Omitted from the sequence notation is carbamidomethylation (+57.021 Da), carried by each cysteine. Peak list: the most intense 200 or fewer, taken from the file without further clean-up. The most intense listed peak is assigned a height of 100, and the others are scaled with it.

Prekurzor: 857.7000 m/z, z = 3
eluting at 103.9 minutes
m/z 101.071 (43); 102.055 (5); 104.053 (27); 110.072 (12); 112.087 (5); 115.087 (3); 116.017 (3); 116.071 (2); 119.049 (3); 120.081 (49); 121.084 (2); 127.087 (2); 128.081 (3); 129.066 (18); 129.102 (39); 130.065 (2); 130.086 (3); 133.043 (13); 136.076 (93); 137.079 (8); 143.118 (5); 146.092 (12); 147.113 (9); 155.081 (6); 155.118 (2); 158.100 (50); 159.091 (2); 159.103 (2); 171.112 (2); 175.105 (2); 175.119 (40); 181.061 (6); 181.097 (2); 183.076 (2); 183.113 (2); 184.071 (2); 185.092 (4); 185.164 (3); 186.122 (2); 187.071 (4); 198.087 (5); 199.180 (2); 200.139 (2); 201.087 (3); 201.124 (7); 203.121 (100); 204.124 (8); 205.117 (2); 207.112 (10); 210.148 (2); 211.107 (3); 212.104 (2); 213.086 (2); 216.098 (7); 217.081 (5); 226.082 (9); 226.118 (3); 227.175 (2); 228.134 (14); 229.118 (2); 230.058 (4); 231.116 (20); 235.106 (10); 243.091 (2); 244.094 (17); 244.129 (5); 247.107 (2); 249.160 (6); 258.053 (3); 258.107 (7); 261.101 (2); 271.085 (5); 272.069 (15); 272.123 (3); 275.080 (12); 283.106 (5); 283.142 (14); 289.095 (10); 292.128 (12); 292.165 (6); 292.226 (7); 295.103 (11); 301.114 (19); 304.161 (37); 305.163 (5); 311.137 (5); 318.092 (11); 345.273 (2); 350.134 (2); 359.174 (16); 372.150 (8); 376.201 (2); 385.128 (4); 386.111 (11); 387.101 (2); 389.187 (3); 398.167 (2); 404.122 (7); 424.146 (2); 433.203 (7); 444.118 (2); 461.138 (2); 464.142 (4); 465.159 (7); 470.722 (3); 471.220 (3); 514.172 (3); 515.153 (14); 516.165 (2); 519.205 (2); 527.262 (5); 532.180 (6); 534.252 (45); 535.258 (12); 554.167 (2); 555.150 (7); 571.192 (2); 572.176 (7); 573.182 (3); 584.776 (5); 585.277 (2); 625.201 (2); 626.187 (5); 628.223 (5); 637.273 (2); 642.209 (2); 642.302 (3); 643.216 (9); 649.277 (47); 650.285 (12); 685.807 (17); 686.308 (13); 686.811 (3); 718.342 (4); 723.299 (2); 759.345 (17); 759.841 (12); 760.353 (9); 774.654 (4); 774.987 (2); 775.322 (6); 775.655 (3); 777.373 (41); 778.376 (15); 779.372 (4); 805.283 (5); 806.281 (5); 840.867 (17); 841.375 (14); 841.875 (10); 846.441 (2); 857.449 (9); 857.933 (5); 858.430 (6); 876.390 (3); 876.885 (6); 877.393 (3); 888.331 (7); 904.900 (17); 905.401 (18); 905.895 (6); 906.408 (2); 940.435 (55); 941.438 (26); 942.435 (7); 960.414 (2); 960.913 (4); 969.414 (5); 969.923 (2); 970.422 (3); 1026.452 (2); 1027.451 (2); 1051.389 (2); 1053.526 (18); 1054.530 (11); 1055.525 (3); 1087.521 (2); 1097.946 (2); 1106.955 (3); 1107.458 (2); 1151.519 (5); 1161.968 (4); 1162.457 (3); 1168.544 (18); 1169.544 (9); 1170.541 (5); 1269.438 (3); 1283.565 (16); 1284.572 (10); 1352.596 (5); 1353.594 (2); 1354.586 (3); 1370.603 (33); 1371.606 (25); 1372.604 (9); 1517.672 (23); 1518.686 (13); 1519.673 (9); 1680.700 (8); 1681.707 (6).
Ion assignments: 175.12 y1, 304.16 y2, 433.20 y3, 534.25 y4, 649.28 y5, 777.37 y6, 389.19 y6++, 940.44 y7, 470.72 y7++, 1053.53 y8, 527.26 y8++, 1168.54 y9, 584.78 y9++, 1283.57 y10, 1370.60 y11, 685.81 y11++, 1517.67 y12, 759.35 y12++, 840.87 y13++, 876.39 y14++, 904.90 y15++, 969.41 y16++, 1026.45 y17++, 231.12 b2, 359.17 b3, 519.21 b4, 1151.52 y9-NH3, 1352.60 y11-H2O, 960.41 y16-H2O++, 960.91 y16-NH3++, 1097.95 y18-NH3++, 1161.97 y19-NH3++, 203.12 a2, 129.07 internal GA, 187.07 internal EG, 200.14 internal VQ-CO, 201.12 internal DI-CO, 207.11 internal AY-CO, 216.10 internal NE-CO, 217.08 internal DT, 226.08 internal NE-H2O, 228.13 internal VQ, 229.12 internal DI, 235.11 internal AY, 244.09 internal NE, 244.13 internal KD, 258.11 internal EGA, 261.10 internal QC-CO, 275.08 internal CN, 283.14 internal YF-CO, 289.10 internal QC, 292.13 internal GAY, 292.17 internal YK, 301.11 internal NEG, 311.14 internal YF, 318.09 internal SDD, 350.13 internal FSD, 372.15 internal NEGA, 386.11 internal CNE-H2O, 398.17 internal YFS, 404.12 internal CNE, 465.16 internal FSDD, 532.18 internal QCNE, 101.07 imm(Q), 102.06 imm(E), 104.05 imm(M), 112.09 imm(R-NH3), 120.08 imm(F), 133.04 imm(C(cam)), 136.08 imm(Y), 121.08 imm(F) isotope, 137.08 imm(Y) isotope, 204.12 a2 isotope, 305.16 y2 isotope, 471.22 y7++ isotope, 535.26 y4 isotope, 585.28 y9++ isotope, 650.29 y5 isotope, 686.31 y11++ isotope, 686.81 y11++ 2nd isotope, 759.84 y12++ isotope, 778.38 y6 isotope, 841.38 y13++ isotope, 841.88 y13++ 2nd isotope, 876.89 y14++ isotope, 877.39 y14++ 2nd isotope, 905.40 y15++ isotope, 905.90 y15++ 2nd isotope, 941.44 y7 isotope, 942.44 y7 2nd isotope, 969.92 y16++ isotope, 970.42 y16++ 2nd isotope, 1054.53 y8 isotope, 1055.53 y8 2nd isotope, 1169.54 y9 isotope, 1170.54 y9 2nd isotope, 1284.57 y10 isotope, 1353.59 y11-H2O isotope, 1354.59 y11-H2O 2nd isotope, 1371.61 y11 isotope, 1372.60 y11 2nd isotope, 1518.69 y12 isotope
Sequences that fit: {"MVQCNEGAYFSDDIYKDTEER selected as M+1": "good, 90%"}
Modifications: only the fixed ones
Formula: C108H160N28O41S2
Theoretical neutral mass: 2569.0737 Da
Intensity explained: 74%
Taxon: Homo sapiens
Precursor neutral mass: 2570.078 Da (M+1 peak)

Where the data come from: The sample is from Homo sapiens. Conditions of this sample: material: peripheral blood mononuclear cells; treatment: inflammatory stimulation plus dexamethasone; extract: cytoplasmic proteins. Digestion of the proteins employed trypsin. Fragmentation by HCD.